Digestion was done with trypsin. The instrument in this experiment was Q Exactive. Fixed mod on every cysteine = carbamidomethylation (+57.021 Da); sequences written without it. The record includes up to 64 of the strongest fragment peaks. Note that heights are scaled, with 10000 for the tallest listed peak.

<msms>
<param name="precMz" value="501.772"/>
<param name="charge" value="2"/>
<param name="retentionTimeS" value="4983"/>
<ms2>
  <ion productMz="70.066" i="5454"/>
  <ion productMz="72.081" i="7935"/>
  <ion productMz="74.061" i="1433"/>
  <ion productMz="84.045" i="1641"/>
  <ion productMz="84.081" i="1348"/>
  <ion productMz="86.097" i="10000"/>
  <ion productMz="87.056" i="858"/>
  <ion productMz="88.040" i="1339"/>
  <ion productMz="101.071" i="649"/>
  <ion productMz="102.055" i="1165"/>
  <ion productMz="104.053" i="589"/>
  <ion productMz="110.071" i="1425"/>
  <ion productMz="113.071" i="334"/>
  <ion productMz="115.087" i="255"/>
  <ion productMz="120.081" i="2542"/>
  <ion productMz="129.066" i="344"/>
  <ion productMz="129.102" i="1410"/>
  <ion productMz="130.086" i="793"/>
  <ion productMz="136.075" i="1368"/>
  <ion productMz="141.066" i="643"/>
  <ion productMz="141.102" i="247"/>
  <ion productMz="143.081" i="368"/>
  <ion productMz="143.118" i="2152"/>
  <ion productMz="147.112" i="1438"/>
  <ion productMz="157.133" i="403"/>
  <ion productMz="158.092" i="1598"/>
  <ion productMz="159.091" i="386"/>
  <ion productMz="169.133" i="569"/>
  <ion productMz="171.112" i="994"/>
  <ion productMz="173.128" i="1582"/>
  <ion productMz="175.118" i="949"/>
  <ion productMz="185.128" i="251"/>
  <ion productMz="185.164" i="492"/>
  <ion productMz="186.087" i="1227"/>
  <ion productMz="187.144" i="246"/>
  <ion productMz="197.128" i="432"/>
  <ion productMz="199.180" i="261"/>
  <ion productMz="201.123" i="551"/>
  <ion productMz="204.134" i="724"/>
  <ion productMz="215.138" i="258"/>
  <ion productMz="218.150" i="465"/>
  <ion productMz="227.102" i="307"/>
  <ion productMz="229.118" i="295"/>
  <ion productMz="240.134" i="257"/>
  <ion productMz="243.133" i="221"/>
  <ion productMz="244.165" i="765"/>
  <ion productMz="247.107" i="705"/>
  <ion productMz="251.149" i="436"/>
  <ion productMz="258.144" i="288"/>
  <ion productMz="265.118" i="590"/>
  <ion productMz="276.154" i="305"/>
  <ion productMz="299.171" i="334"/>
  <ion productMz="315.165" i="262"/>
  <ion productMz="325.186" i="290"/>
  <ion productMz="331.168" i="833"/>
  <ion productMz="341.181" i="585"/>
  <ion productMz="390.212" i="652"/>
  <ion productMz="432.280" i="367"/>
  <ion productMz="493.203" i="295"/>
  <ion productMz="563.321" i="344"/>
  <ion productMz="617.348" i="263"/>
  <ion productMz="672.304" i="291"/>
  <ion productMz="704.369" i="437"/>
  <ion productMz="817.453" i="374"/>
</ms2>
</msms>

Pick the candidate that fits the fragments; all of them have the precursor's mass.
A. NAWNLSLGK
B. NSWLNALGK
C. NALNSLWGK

C, namely NALNSLWGK. Matched fragment ions of the b and y series: 4 for A, 2 for B and 7 for C.

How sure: 99%
Fragment annotation: immonium L/I at 86.10, a2 at 158.09, y1 at 147.11, y1-H2O at 129.10, immonium K-NH3 at 84.08, b2 at 186.09, a1 at 87.06, y1-NH3 at 130.09, y2 at 204.13, y3 at 390.21, y6 at 704.37, immonium W at 159.09, y7 at 817.45, b3 at 299.17, internal LNS at 315.17